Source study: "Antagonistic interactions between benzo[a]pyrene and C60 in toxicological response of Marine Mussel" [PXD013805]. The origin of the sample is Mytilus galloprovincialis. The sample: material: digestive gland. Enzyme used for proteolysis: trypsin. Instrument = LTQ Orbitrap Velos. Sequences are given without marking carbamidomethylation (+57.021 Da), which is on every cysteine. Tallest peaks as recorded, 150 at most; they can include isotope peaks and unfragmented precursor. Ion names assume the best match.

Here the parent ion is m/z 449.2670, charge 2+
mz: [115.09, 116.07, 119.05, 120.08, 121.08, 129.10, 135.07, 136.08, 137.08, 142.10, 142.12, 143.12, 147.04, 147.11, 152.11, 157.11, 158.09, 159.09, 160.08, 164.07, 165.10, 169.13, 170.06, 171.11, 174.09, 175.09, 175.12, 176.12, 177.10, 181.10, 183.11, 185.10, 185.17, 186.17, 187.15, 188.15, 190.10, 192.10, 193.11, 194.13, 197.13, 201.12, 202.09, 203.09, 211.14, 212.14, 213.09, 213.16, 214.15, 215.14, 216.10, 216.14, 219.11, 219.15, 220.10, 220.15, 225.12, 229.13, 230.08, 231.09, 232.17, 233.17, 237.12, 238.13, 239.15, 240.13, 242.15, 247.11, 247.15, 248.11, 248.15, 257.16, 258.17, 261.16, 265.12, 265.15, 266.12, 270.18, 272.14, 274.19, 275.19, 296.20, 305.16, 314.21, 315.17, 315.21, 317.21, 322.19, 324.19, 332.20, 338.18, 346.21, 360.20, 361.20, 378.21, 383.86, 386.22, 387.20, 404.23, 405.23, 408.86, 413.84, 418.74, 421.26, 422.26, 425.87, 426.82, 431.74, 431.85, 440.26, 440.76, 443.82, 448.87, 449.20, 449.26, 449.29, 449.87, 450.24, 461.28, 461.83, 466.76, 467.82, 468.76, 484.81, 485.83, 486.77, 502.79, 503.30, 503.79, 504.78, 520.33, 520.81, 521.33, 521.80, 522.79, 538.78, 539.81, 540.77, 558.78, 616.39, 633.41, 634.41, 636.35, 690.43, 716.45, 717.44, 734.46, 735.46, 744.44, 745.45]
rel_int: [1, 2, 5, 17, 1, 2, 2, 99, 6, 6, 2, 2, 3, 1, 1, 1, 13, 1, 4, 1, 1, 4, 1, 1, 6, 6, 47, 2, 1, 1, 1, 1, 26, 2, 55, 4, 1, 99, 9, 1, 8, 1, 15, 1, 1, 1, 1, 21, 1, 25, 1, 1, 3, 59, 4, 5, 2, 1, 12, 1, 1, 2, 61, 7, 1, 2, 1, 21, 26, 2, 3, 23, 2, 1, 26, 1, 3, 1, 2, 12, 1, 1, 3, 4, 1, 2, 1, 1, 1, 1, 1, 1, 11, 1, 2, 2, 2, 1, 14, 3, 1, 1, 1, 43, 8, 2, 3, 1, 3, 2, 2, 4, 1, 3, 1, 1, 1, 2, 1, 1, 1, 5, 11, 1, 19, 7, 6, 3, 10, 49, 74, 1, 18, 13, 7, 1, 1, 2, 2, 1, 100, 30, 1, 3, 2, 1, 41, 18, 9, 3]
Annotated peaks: 175.12 y1, 274.19 y2, 421.26 y3, 520.33 y4, 633.41 y5, 317.21 y5^2+, 734.46 y6, 265.12 b2, 378.21 b3, 157.11 y1-H2O, 158.09 y1-NH3, 257.16 y2-NH3, 404.23 y3-NH3, 503.30 y4-NH3, 616.39 y5-NH3, 716.45 y6-H2O, 717.44 y6-NH3, 247.11 b2-H2O, 360.20 b3-H2O, 237.12 a2, 440.26 precursor-H2O^2+, 185.17 internal IV-CO, 187.15 internal TI-CO, 197.13 internal TI-H2O, 213.16 internal IV, 215.14 internal TI, 219.15 internal VF-CO, 247.15 internal VF, 296.20 internal TIV-H2O, 314.21 internal TIV, 346.21 internal VFV, 461.28 internal TIVF, 120.08 immonium F, 136.08 immonium Y, 121.08 immonium F isotope, 137.08 immonium Y isotope, 176.12 y1 isotope, 186.17 internal IV-CO isotope, 188.15 internal TI-CO isotope, 216.14 internal TI isotope, 220.15 internal VF-CO isotope, 238.13 a2 isotope, 248.11 b2-H2O isotope, 248.15 internal VF isotope, 258.17 y2-NH3 isotope, 266.12 b2 isotope, 275.19 y2 isotope, 315.21 internal TIV isotope, 361.20 b3-H2O isotope, 405.23 y3-NH3 isotope, 422.26 y3 isotope, 440.76 precursor-H2O^2+ isotope, 521.33 y4 isotope, 634.41 y5 isotope, 735.46 y6 isotope
Putative IDs:
1. YTIVFVR, probability 99%
Elemental formula: C44H68N10O10
Error: +8.3 ppm
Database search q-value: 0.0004
Measured neutral mass: 896.519 Da